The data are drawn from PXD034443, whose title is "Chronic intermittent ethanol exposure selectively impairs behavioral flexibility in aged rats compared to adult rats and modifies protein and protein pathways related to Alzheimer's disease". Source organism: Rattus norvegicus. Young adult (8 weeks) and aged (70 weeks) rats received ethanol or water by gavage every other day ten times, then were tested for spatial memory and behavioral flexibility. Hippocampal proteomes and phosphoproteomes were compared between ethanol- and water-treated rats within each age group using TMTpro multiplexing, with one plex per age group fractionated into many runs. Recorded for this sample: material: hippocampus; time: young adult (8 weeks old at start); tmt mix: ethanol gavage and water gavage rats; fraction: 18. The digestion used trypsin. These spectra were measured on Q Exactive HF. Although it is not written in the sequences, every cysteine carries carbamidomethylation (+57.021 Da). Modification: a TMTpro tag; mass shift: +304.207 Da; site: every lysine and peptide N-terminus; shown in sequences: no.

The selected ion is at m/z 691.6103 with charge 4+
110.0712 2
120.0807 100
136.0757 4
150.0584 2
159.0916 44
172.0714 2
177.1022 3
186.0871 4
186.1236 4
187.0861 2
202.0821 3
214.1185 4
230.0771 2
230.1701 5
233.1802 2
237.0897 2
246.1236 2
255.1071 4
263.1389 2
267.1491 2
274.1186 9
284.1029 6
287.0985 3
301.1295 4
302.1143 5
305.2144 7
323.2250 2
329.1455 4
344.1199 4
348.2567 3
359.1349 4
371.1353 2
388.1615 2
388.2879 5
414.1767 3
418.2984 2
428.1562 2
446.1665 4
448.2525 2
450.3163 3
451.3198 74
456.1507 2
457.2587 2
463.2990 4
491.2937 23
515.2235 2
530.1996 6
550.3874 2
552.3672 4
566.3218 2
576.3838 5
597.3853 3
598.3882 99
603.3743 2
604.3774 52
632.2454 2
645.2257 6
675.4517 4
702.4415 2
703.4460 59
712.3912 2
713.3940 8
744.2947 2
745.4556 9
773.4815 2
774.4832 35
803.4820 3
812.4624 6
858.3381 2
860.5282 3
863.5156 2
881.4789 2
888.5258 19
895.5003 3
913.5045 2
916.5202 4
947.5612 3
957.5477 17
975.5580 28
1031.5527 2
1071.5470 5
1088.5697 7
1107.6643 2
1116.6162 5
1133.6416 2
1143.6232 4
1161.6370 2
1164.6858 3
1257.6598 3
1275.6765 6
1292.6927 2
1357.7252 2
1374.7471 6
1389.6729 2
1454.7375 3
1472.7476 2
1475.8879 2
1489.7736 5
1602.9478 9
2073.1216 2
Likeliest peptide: WLVANSWNVDWGDNGFFK
Reliability: 99%
Lower-ranked matches: -
Elemental formula: C119[13C]14H185N27[15N]4O33
Theoretical neutral mass: 2762.4102 Da
Precursor mass error: +0.7 ppm
Matched intensity: 82%
Bonds covered: 16 of 17
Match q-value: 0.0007
Protein: Cathepsin B (Ctsb, P00787)
Location: 294-311
Organism: Rattus norvegicus
Order taken from the database: N14-G15
Annotation: Imm-F 120.0807, y2 598.3882, y1 451.3198, b3 703.4460, b2 604.3774, Imm-W 159.0916, b4 774.4832, b6 975.5580, b1 491.2937, b5 888.5258, b6-H2O 957.5477, y3 745.4556, int. SW 274.1186, y7 1088.5697, whole tag 305.2144, b8 1275.6765, b9 1374.7471, b10 1489.7736, int. DW 302.1143, a2 576.3838, y7-NH3 1071.5470, a1 463.2990, y5 916.5202, int. GDNG 344.1199, int. NV 214.1185, int. NV-CO 186.1236, b7-H2O 1143.6232, a3 675.4517, int. NVD 329.1455, int. AN 186.0871, int. WN 301.1295, int. DWG 359.1349, int. GDN 287.0985, b8-H2O 1257.6598, a6 947.5612, a5 860.5282, int. NS 202.0821, y6 1031.5527, int. NSW 388.1615, y9 1389.6729, b10-NH3 1472.7476, int. NG 172.0714, int. SW-CO 246.1236, int. DN 230.0771, int. WNVD 515.2235, a7 1133.6416, b7 1161.6370, b9-NH3 1357.7252